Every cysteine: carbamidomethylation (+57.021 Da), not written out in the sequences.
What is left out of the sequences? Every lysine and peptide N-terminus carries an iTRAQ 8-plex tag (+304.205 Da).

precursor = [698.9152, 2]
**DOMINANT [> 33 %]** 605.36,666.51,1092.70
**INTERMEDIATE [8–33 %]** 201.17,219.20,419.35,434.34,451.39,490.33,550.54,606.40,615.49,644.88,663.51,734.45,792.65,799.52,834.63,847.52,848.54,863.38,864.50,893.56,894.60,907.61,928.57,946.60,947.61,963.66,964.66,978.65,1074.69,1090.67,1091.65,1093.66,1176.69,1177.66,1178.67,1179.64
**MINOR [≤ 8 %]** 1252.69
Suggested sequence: NADELVK (99%)
Modified residues: only the fixed ones; Elemental formula: C47[13C]14H105N15[15N]2O19; Monoisotopic mass: 1395.8183 Da; Precursor mass error: -1.8 ppm; Share of listed intensity explained: 38%
Assignments:
m/z 419.35: b1
m/z 434.34: y1-17
m/z 451.39: y1
m/z 490.33: b2
m/z 550.54: y2
m/z 605.36: b3
m/z 606.40: b3 isotope
m/z 663.51: y3
m/z 734.45: b4
m/z 792.65: y4
m/z 847.52: b5
m/z 848.54: b5 isotope
m/z 907.61: y5
m/z 928.57: b6-18
m/z 946.60: b6
m/z 947.61: b6 isotope
m/z 978.65: y6

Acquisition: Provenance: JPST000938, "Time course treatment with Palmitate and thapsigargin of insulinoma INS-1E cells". Derived from Rattus rattus. Experimental condition: material: INS-1E insulinoma cells; strain: INS-1E. Enzyme: trypsin. Recorded with CID fragmentation (instrument: LTQ Orbitrap Velos). Fragments were measured at unit resolution, so match them within 0.5 m/z.